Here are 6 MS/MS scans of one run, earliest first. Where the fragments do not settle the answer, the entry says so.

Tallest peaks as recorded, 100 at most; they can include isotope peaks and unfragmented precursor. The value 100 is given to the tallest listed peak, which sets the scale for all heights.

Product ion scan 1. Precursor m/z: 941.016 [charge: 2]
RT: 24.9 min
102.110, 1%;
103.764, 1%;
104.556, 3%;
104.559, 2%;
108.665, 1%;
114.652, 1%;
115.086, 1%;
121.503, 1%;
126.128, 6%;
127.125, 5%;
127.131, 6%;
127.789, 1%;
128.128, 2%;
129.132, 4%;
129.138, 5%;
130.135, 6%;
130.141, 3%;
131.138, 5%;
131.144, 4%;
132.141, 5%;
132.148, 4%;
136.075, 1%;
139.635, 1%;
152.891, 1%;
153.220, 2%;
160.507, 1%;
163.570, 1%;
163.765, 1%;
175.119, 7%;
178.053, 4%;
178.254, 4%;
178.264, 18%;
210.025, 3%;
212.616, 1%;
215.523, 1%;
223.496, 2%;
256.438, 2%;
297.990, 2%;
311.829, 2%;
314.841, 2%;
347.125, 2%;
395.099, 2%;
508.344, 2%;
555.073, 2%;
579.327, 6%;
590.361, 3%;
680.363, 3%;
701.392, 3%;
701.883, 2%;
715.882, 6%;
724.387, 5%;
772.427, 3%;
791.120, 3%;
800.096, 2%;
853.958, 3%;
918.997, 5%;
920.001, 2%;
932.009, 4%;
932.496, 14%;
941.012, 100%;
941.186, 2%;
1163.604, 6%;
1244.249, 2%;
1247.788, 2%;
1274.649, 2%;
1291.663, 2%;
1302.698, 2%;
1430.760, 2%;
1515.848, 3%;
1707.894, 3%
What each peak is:
175.119	y1
579.327	y5
1163.604	y11
1291.663	y12
724.387	y13^2
590.361	b2
1302.698	b9
680.363	b10^2
1430.760	b11
715.882	b11^2
772.427	b12^2
853.958	b13^2
1274.649	y12-NH3
701.392	b3-NH3
932.009	p-H2O^2
932.496	p-NH3^2
941.012	p^2
136.075	immonium Y
126.128	tag reporter
127.125	tag reporter
127.131	tag reporter
128.128	tag reporter
129.132	tag reporter
129.138	tag reporter
130.135	tag reporter
130.141	tag reporter
131.138	tag reporter
131.144	tag reporter
132.141	tag reporter
132.148	tag reporter
Top hit: [TMTpro]-ERQPVTGTEGALYR, 99%
Explained intensity: 70% | Taxon: Mus musculus | Neutral mass: 1880.017 Da | Residues the ladder does not order: P4-E9

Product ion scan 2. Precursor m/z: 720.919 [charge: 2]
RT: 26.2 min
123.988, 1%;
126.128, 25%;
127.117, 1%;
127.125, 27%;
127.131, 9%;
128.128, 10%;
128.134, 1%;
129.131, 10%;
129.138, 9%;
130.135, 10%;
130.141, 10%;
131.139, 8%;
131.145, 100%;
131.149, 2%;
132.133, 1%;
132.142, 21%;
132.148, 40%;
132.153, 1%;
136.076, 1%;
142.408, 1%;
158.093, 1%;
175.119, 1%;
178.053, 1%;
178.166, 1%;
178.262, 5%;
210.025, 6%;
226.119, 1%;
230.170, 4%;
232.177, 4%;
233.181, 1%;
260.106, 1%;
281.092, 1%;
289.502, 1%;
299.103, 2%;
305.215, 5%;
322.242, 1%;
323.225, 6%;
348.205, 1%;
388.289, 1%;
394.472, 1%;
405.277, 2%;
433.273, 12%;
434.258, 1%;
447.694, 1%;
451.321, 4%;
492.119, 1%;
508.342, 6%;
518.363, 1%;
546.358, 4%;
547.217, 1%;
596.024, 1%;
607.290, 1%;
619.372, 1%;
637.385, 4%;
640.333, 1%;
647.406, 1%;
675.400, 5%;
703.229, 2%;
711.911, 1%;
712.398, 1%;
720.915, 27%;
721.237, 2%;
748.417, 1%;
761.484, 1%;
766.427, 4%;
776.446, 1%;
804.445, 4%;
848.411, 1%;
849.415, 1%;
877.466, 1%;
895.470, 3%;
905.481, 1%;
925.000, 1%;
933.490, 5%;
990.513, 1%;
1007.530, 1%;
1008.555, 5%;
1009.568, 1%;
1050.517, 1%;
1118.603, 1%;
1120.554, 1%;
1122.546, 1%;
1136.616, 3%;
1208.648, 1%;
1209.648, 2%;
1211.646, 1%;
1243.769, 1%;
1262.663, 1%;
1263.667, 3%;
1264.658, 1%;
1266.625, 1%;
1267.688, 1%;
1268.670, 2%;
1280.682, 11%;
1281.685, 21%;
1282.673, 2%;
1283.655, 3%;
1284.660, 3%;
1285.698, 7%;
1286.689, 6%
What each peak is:
451.321	y1
508.342	y2
637.385	y3
766.427	y4
895.470	y5
1008.555	y6
433.273	b1
546.358	b2
675.400	b3
804.445	b4
933.490	b5
990.513	b6
619.372	y3-H2O
748.417	y4-H2O
877.466	y5-H2O
405.277	a1
518.363	a2
647.406	a3
776.446	a4
711.911	p-H2O^2
712.398	p-NH3^2
720.915	p^2
305.215	cleaved tag
126.128	tag reporter
127.125	tag reporter
127.131	tag reporter
128.128	tag reporter
128.134	tag reporter
129.131	tag reporter
129.138	tag reporter
130.135	tag reporter
130.141	tag reporter
131.139	tag reporter
131.145	tag reporter
131.149	tag reporter
132.133	tag reporter
132.142	tag reporter
132.148	tag reporter
132.153	tag reporter
Top hit: [TMTpro]-QLEEEGK[TMTpro], 90%
Explained intensity: 75% | Taxon: Mus musculus | Neutral mass: 1439.823 Da | Residues the ladder does not order: none

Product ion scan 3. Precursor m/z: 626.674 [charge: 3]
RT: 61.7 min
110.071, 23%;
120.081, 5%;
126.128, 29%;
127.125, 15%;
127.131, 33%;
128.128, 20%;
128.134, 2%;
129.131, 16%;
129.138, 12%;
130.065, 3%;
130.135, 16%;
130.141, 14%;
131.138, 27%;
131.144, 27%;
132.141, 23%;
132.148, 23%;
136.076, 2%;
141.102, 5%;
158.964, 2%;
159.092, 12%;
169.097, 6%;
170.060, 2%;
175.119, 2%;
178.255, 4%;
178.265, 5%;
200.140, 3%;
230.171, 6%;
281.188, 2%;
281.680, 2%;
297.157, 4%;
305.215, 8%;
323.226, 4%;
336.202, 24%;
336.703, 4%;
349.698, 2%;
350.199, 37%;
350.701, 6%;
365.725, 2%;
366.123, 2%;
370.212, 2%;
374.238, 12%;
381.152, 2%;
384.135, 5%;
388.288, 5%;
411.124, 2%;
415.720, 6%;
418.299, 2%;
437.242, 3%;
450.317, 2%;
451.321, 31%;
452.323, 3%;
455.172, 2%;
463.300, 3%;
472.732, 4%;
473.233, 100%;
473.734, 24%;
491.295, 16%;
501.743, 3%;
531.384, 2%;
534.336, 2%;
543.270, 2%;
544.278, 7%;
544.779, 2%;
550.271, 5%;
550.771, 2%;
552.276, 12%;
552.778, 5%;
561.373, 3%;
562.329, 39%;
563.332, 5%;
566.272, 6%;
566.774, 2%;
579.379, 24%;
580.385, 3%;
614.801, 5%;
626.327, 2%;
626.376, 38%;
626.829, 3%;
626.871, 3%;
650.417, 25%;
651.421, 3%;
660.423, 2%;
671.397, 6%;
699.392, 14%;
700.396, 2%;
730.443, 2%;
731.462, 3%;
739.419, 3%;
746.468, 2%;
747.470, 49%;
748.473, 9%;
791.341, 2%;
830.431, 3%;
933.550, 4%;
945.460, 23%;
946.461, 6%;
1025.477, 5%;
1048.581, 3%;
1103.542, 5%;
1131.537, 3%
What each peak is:
451.321	y1
579.379	y2
650.417	y3
747.470	y4
374.238	y4^2
933.550	y5
1048.581	y6
491.295	b1
562.329	b2
699.392	b3
350.199	b3^2
830.431	b4
415.720	b4^2
945.460	b5
473.233	b5^2
1131.537	b6
566.272	b6^2
614.801	b7^2
281.680	y2-NH3^2
730.443	y4-NH3
365.725	y4-NH3^2
463.300	a1
534.336	a2
671.397	a3
1103.542	a6
141.102	int(PA-CO)
169.097	int(PA)
297.157	int(PAQ)
384.135	int(HMD)
455.172	int(AHMD)
110.071	immonium H
159.092	immonium W
305.215	cleaved tag
126.128	tag reporter
127.125	tag reporter
127.131	tag reporter
128.128	tag reporter
128.134	tag reporter
129.131	tag reporter
129.138	tag reporter
130.135	tag reporter
130.141	tag reporter
131.138	tag reporter
131.144	tag reporter
132.141	tag reporter
132.148	tag reporter
350.701	b3^2+i
452.323	y1+i
473.734	b5^2+i
563.332	b2+i
566.774	b6^2+i
580.385	y2+i
651.421	y3+i
700.396	b3+i
748.473	y4+i
946.461	b5+i
Top hit: [TMTpro]-WAHMDWPAQK[TMTpro], 99%
Explained intensity: 80% | Taxon: Mus musculus | Neutral mass: 1877.000 Da | Residues the ladder does not order: none

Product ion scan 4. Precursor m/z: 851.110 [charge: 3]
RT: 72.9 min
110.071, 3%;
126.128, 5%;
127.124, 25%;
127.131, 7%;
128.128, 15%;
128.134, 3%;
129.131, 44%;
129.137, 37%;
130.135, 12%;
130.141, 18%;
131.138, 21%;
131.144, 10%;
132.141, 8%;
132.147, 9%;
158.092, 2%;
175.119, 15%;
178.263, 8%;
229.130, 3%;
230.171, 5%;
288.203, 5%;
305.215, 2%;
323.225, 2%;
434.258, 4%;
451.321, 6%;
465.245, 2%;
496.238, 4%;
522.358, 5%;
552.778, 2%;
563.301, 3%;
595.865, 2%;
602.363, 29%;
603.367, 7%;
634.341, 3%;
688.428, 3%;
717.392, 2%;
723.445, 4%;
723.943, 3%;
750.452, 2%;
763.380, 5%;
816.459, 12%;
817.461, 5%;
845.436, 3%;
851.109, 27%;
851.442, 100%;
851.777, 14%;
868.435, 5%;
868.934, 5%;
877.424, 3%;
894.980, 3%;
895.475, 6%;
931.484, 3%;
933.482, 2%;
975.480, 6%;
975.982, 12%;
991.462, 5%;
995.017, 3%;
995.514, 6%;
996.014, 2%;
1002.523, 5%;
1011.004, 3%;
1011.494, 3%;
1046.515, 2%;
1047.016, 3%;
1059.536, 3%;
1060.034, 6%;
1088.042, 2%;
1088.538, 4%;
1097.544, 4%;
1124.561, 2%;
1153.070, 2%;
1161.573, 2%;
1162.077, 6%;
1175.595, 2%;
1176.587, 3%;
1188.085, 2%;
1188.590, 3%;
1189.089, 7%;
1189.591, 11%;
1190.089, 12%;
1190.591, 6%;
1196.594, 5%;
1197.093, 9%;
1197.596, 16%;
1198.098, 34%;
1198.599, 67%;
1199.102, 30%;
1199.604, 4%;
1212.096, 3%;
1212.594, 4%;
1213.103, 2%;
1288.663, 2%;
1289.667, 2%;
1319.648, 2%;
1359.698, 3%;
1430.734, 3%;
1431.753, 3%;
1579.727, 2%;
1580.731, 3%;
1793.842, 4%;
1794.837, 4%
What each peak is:
175.119	y1
602.363	y6
717.392	y7
816.459	y8
931.484	y9
1002.523	y10
894.980	y17^2
995.017	y19^2
1059.536	y20^2
434.258	b1
563.301	b2
634.341	b3
763.380	b4
877.424	b5
991.462	b6
1175.595	b8
868.435	b13^2
975.480	b15^2
1011.004	b16^2
1046.515	b17^2
158.092	y1-NH3
229.130	y2-NH3
1288.663	y12-NH3
1359.698	y13-NH3
1430.734	y14-NH3
1088.042	b18-H2O^2
1088.538	b18-NH3^2
845.436	p-NH3^3
851.109	p^3
305.215	cleaved tag
126.128	tag reporter
127.124	tag reporter
127.131	tag reporter
128.128	tag reporter
128.134	tag reporter
129.131	tag reporter
129.137	tag reporter
130.135	tag reporter
130.141	tag reporter
131.138	tag reporter
131.144	tag reporter
132.141	tag reporter
132.147	tag reporter
603.367	y6+i
817.461	y8+i
868.934	b13^2+i
975.982	b15^2+i
995.514	y19^2+i
996.014	y19^2+2i
1047.016	b17^2+i
1060.034	y20^2+i
1289.667	y12-NH3+i
Top hit: [TMTpro]-EEAENNLAAFRADVDAATLAR, 99%
Explained intensity: 50% | Taxon: Mus musculus | Neutral mass: 2550.308 Da | Residues the ladder does not order: L7-A8, A9-R11, T18-A20

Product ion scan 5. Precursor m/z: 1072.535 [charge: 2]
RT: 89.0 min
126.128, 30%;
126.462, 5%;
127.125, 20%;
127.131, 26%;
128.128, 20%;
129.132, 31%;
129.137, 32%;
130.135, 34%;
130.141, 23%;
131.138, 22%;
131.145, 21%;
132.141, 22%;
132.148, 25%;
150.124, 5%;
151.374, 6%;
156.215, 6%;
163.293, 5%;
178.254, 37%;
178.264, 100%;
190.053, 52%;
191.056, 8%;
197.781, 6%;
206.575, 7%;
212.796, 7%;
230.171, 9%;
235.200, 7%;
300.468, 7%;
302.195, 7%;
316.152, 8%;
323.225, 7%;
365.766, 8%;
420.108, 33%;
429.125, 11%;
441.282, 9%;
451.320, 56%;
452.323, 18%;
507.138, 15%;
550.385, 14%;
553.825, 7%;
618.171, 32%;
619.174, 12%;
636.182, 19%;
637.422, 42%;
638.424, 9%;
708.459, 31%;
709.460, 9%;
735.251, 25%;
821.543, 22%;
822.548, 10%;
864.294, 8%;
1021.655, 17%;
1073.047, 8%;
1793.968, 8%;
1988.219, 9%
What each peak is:
451.320	y1
550.385	y2
637.422	y3
708.459	y4
821.543	y5
1021.655	y7
190.053	b1
420.108	b3
507.138	b4
636.182	b5
735.251	b6
864.294	b7
618.171	b5-H2O
316.152	int(SEV)
126.128	tag reporter
127.125	tag reporter
127.131	tag reporter
128.128	tag reporter
129.132	tag reporter
129.137	tag reporter
130.135	tag reporter
130.141	tag reporter
131.138	tag reporter
131.145	tag reporter
132.141	tag reporter
132.148	tag reporter
191.056	b1+i
452.323	y1+i
619.174	b5-H2O+i
638.424	y3+i
709.460	y4+i
822.548	y5+i
Top hit: [Acetyl]-M[Oxidation]DDSEVESTASILASVK[TMTpro], 99%
Explained intensity: 73% | Neutral mass: 2143.055 Da | Residues the ladder does not order: S8-A10, S11-I12

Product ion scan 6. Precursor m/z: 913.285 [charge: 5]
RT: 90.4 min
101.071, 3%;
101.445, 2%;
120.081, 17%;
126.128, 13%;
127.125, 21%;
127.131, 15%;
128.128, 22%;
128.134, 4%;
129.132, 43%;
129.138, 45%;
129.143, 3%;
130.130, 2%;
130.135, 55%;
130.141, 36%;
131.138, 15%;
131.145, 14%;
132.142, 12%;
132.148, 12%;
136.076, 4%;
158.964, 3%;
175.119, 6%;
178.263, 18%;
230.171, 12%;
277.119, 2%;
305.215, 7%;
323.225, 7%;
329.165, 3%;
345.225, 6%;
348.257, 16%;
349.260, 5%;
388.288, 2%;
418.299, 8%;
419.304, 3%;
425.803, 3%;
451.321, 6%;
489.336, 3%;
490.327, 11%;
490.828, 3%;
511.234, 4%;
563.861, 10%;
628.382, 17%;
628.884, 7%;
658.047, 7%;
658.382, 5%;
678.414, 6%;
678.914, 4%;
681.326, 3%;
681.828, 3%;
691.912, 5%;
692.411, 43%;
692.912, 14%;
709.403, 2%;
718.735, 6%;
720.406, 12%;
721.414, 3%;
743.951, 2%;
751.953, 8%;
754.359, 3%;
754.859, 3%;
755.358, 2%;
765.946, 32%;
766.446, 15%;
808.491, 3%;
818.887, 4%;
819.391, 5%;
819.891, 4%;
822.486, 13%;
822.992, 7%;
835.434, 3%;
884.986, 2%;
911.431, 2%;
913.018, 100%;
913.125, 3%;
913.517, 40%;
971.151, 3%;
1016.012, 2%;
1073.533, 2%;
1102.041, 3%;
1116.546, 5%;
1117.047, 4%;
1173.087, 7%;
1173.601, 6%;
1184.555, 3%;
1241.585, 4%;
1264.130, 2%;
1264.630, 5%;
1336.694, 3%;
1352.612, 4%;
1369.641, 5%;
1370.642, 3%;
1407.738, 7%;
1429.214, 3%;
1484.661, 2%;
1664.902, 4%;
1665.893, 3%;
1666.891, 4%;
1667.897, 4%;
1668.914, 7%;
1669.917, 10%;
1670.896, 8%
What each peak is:
175.119	y1
345.225	y3
720.406	y6
835.434	y7
1184.555	y10
1241.585	y11
1369.641	y12
1484.661	y13
1016.012	y15^2
1116.546	y17^2
1173.087	y18^2
425.803	b2^2
490.327	b3^2
563.861	b4^2
628.382	b5^2
692.411	b6^2
765.946	b7^2
822.486	b8^2
1352.612	y12-NH3
1264.130	y20-NH3^2
277.119	int(EF)
101.071	immonium Q
120.081	immonium F
136.076	immonium Y
305.215	cleaved tag
126.128	tag reporter
127.125	tag reporter
127.131	tag reporter
128.128	tag reporter
128.134	tag reporter
129.132	tag reporter
129.138	tag reporter
129.143	tag reporter
130.130	tag reporter
130.135	tag reporter
130.141	tag reporter
131.138	tag reporter
131.145	tag reporter
132.142	tag reporter
132.148	tag reporter
490.828	b3^2+i
628.884	b5^2+i
692.912	b6^2+i
721.414	y6+i
766.446	b7^2+i
822.992	b8^2+i
1117.047	y17^2+i
1264.630	y20-NH3^2+i
1370.642	y12+i
Top hit: [TMTpro]-K[TMTpro]IEFEQFLPM[Oxidation]MQAISNNK[TMTpro]DQGGYEDFVEGLR, 45%; alternatively [TMTpro]-K[TMTpro]IEFEQFLPMM[Oxidation]QAISNNK[TMTpro]DQGGYEDFVEGLR, 40%
Taxon: Mus musculus | Neutral mass: 4561.389 Da

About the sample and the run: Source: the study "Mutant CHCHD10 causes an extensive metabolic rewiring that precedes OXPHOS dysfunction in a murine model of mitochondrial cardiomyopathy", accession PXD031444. This one is from Mus musculus. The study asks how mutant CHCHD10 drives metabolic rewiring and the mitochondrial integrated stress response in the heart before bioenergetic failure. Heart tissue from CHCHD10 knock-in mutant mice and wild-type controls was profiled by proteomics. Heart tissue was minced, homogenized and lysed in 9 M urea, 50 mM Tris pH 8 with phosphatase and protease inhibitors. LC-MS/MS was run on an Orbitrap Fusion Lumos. Conditions of this sample: material: heart. The sample was digested using trypsin. Fragmentation: HCD; instrument: Orbitrap Fusion Lumos.